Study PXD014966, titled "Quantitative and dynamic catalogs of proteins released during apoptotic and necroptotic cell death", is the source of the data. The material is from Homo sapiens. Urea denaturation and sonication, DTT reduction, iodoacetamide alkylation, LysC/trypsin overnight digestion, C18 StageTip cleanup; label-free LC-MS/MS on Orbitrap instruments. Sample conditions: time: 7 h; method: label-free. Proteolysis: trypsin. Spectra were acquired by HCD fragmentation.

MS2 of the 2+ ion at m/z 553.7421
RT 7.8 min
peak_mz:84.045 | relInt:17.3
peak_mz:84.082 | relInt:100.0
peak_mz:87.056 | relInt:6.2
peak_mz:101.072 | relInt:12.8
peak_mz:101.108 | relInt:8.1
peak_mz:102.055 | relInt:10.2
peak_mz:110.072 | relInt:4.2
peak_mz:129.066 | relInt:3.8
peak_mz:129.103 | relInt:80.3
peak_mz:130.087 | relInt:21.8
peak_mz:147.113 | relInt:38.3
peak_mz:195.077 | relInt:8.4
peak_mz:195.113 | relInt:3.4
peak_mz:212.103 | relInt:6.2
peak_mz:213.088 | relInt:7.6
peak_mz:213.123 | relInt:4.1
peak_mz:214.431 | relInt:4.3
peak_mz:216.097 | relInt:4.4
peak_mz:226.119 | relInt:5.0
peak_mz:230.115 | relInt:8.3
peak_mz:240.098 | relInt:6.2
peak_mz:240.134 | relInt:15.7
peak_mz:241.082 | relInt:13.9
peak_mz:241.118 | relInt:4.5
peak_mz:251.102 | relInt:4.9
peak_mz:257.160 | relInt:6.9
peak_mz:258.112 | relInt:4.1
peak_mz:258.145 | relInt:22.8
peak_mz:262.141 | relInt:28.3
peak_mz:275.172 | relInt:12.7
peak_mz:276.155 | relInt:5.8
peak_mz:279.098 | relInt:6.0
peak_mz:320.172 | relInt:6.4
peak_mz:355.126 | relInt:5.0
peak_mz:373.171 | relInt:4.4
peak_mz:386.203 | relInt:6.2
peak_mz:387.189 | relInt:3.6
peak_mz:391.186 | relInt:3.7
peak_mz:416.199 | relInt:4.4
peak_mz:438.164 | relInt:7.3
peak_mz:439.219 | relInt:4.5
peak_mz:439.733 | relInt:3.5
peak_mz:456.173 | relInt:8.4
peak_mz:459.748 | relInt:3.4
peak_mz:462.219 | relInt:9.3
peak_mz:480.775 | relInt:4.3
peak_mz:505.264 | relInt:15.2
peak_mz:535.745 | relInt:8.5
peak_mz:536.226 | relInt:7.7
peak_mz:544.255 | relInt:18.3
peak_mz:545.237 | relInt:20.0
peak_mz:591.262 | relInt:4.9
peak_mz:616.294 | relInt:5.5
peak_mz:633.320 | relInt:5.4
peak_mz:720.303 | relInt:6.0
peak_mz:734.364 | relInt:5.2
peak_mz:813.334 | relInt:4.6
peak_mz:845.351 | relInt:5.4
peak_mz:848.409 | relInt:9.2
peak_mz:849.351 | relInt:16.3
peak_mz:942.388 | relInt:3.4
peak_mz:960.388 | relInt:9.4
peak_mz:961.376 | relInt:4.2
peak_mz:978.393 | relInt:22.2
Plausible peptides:
1. KEEEEAEDK: strong
Formula: C44H71N11O22 | Bonds covered: 8 of 8 | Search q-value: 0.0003 | Taxon: Homo sapiens | Neutral mass: 1105.470 Da | Order taken from the database: none
Annotated peaks:
- y1, 147.113
- y2, 262.141
- y3, 391.186
- y4, 462.219
- y5, 591.262
- y6, 720.303
- y7, 849.351
- y8, 978.393
- b2, 258.145
- b3, 387.189
- b7, 845.351
- b8, 960.388
- y1-H2O, 129.103
- y1-NH3, 130.087
- y3-H2O, 373.171
- y8-NH3, 961.376
- b2-H2O, 240.134
- b2-NH3, 241.118
- a1, 101.108
- precursor-NH3²⁺, 545.237
- imm. E-H2O, 84.045
- imm. K-NH3, 84.082
- imm. E, 102.055